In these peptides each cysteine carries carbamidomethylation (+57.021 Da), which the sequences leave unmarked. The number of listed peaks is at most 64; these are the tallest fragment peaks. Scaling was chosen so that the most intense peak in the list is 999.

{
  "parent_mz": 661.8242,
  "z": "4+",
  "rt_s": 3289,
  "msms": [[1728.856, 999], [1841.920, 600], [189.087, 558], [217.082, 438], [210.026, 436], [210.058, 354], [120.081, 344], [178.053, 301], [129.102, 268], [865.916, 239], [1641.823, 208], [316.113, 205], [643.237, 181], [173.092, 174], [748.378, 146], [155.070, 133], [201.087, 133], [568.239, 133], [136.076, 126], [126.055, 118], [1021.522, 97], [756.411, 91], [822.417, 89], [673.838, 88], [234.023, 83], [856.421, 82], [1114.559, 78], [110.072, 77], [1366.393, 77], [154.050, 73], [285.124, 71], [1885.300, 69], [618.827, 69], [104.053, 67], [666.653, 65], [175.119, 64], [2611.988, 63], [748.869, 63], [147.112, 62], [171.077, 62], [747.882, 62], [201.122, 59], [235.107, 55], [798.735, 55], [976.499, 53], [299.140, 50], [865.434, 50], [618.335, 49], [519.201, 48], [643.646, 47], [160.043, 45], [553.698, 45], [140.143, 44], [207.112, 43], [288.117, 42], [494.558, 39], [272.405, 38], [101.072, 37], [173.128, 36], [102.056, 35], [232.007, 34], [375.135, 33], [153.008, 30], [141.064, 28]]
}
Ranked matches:
- SEAEDASLLSFMQGYMKHATKTAK, 0.90
Modifications: none
Formula: C114H182N30O38S2
Intensity explained: 58%
Cleavages seen: 10 of 23
From protein: Apolipoprotein C-III (APOC3, P02656)
Residues: 21-44
Species: Homo sapiens
Peak assignments: 1728.856 y15, 1841.920 y16, 189.087 a2, 217.082 b2, 120.081 F immonium, 129.102 y1-H2O, 1641.823 y14, 316.113 int(AED), 173.092 int(AT), 201.087 int(EA), 136.076 Y immonium, 1021.522 y18++, 673.838 y12-NH3++, 856.421 y15-NH3++, 1114.559 y20++, 110.072 H immonium, 104.053 M immonium, 147.112 y1, 747.882 y13++, 201.122 y2-NH3, 235.107 int(SF), 618.335 y11++, 207.112 int(SF-CO), 288.117 b3, 101.072 Q immonium, 102.056 E immonium

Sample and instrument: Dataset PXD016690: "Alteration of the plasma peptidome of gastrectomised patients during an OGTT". Organism(s): Homo sapiens. The study asks how gastric surgery changes the plasma gut hormone response to an oral glucose tolerance test. Plasma from gastrectomised and control individuals was profiled by peptidomics to monitor insulin and incretin peptides together. Sample details: material: blood plasma; extract: acetonitrile precipitation and HLB solid-phase extraction (peptides). The spectra come from peptides that were not subjected to protease digestion. Tandem mass spectra were obtained on Q Exactive.